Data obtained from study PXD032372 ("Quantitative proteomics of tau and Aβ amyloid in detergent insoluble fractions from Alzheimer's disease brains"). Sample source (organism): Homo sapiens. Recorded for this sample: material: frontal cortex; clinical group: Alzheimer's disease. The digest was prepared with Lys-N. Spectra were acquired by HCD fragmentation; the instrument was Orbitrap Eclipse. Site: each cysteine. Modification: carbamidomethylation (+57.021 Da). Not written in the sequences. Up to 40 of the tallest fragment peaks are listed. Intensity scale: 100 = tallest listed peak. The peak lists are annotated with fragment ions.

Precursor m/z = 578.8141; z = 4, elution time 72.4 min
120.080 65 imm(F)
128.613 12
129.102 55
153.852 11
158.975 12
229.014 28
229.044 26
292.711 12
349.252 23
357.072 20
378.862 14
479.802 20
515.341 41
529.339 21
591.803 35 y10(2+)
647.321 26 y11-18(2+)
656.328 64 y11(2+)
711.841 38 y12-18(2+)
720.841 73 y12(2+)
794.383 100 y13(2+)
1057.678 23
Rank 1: KLKELIFEETARFQPGYRS
Est. probability: 60%
Measured neutral mass: 2311.227 Da